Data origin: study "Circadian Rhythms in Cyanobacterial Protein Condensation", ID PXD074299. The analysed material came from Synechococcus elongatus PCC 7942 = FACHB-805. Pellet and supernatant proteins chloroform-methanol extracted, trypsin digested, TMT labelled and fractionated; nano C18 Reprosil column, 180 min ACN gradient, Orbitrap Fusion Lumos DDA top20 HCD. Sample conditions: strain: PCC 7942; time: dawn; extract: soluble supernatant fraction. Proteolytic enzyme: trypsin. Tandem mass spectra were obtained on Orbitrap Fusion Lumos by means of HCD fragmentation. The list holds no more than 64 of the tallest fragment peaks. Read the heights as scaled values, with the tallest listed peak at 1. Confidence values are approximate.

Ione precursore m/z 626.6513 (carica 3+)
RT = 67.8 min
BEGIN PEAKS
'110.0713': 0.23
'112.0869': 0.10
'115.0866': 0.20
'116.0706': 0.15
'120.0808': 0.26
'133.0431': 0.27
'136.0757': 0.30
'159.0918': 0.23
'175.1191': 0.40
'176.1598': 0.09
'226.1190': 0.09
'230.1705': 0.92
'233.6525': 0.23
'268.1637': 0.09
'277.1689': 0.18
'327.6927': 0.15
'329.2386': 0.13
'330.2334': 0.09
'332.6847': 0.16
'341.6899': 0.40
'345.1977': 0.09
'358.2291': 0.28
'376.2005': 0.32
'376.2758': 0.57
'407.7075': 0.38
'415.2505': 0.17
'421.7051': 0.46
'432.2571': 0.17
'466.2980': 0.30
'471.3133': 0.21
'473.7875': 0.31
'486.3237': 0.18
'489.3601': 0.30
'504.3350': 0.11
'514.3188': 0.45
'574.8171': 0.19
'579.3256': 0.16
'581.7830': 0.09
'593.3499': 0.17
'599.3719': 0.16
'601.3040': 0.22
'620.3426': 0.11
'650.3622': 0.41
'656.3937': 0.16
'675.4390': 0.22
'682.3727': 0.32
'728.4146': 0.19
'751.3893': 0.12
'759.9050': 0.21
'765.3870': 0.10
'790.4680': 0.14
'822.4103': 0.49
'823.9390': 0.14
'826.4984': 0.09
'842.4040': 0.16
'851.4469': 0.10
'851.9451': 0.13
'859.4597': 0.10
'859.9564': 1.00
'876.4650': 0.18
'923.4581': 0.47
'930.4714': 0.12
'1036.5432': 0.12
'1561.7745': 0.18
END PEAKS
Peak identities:
175.1191 y_1 +R
432.2571 y_4 +GSL
579.3256 y_5 +F
650.3622 y_6 +A
765.3870 y_7 +D
822.4103 y_8 +G
923.4581 y_9 +T
1036.5432 y_10 +L
329.2386 b_1 +(tmt)-V
466.2980 b_2 +H
233.6525 b_2^2
277.1689 b_3^2 +S
682.3727 b_4 +E
341.6899 b_4^2
842.4040 b_5 +C(cam)
421.7051 b_5^2
268.1637 b_3-18^2
332.6847 b_4-18^2
110.0713 Imm-H
112.0869 Imm-R-17
120.0808 Imm-F
133.0431 Imm-C(cam)
230.1705 cleaved tag
Plausible peptides:
- (tmt)-VHSEC(cam)LTGDAFGSLR (firm, 99%)
Modified residues: a TMT 6/10/11-plex tag on the N-terminus and carbamidomethylation on C5
Formula: C77[13C]4H129N22[15N]O26S
Theoretical neutral mass: 1876.9304 Da
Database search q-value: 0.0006
Residues whose order the peaks leave open: G12-L14